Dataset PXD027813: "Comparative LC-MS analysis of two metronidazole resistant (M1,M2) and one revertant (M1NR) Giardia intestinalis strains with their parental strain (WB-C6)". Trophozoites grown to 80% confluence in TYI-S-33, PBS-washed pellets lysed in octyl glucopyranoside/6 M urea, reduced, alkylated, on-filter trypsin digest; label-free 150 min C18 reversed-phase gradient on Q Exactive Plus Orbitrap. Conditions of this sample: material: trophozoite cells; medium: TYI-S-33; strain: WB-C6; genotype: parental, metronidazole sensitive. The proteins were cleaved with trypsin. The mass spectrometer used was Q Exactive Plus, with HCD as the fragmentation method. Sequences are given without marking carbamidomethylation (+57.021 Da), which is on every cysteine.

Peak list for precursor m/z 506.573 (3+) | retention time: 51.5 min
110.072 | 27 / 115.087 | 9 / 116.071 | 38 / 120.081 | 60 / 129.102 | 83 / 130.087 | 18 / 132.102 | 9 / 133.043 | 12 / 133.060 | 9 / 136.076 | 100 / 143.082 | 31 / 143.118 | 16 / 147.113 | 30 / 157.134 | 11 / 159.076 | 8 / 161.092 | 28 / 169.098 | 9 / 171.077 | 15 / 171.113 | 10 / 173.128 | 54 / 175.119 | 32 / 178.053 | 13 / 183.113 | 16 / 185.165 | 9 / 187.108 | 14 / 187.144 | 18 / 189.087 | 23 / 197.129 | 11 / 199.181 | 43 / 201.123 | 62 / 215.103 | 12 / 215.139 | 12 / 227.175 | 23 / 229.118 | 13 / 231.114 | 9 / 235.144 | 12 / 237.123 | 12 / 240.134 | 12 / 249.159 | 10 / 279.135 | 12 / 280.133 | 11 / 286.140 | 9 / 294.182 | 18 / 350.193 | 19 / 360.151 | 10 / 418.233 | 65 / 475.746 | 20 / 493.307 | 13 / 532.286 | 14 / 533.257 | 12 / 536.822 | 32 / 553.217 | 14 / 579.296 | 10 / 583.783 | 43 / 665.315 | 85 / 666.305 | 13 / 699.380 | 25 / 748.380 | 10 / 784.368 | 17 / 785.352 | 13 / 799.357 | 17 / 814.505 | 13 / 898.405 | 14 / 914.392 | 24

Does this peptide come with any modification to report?
No modification to report.

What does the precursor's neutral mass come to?
Neutral mass = 3 × (m/z − 1.00728) = 1516.697 Da.

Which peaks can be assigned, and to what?
175.119  y(1) +R
532.286  y(4) +PYP
418.233  y(6)^2+ +FR
475.746  y(7)^2+ +D
533.257  y(8)^2+ +D
583.783  y(9)^2+ +T
665.315  y(10)^2+ +Y
189.087  b(2) +ST
171.077  b(2)-18
161.092  a(2)
120.081  imm F
136.076  imm Y

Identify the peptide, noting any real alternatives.
STYTDDFRPYPR
ID confidence: 99%

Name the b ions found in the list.
b2.

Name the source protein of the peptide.
Uncharacterized protein (GL50803_0010808, A8BAZ8, Giardia intestinalis), residues 63 to 74.